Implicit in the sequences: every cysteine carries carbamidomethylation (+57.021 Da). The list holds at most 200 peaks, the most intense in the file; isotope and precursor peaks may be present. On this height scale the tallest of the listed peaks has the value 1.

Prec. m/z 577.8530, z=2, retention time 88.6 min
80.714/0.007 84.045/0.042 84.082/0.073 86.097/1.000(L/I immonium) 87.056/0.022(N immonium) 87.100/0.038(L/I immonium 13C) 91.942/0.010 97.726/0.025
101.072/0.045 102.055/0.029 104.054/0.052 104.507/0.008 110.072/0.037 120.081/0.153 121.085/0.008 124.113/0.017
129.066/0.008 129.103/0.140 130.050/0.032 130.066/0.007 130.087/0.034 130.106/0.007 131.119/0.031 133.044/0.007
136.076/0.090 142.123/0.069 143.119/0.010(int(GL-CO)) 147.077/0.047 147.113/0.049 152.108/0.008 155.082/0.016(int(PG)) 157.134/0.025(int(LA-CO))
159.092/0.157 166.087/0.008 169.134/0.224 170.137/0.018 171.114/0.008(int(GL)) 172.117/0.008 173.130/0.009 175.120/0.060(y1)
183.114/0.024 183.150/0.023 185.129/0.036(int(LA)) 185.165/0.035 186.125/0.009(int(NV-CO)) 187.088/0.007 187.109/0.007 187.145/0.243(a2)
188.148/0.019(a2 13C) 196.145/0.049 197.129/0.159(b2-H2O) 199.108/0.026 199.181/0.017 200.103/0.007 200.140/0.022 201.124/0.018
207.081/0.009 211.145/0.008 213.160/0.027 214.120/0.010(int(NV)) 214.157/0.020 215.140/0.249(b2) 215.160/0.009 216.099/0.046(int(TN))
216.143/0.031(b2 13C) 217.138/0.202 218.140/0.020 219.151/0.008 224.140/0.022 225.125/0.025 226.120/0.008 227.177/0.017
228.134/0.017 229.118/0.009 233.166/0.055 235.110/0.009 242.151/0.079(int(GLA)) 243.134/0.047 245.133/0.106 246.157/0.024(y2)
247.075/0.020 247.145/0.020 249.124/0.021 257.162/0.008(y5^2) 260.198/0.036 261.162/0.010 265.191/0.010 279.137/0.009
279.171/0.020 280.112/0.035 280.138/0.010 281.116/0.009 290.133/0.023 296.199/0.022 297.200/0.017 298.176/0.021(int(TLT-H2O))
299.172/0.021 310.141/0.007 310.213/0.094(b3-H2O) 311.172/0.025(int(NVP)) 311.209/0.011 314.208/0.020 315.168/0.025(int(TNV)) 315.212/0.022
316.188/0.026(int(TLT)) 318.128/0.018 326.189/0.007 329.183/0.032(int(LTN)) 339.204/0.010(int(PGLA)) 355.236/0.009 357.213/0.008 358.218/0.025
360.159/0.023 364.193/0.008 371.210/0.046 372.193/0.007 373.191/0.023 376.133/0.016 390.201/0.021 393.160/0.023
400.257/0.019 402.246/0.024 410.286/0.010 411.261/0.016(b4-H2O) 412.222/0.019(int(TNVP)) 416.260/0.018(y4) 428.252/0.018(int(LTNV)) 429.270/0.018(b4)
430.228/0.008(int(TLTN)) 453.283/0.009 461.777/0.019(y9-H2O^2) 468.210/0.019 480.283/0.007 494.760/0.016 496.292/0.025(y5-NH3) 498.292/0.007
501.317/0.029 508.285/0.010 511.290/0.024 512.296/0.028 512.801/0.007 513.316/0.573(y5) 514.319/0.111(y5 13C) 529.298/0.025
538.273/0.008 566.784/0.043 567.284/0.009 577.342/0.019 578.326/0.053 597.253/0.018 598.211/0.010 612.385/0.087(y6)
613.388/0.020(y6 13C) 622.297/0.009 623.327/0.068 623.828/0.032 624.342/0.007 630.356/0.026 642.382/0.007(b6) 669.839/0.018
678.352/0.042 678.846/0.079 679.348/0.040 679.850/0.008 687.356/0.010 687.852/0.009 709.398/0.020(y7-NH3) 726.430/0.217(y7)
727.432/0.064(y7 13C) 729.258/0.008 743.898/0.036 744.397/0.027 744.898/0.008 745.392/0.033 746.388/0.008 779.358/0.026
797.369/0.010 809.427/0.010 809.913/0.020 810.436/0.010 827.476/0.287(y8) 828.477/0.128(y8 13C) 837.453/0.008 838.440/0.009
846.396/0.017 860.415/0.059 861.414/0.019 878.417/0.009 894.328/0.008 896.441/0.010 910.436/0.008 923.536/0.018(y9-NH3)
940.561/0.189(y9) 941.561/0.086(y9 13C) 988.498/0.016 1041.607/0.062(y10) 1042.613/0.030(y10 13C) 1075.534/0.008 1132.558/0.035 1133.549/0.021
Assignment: ITLTNVPGLAR (99%)
Theoretical neutral mass: 1153.6819 Da | Precursor error: +8.3 ppm | Matched intensity: 52% | Cleavages seen: 9 of 10 | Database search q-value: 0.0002 | Source protein: Uncharacterized protein (NEMVEDRAFT_v1g167354, A7S7E1) | Species: Nematostella vectensis | Residues the ladder does not order: G8-L9

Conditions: This one is from Nematostella vectensis. Sample conditions: material: whole polyps (3 females pooled); strain: North Carolina population; treatment: control (20 °C, normal conditions). The digest was prepared with trypsin. Instrument and fragmentation method: Q Exactive, HCD.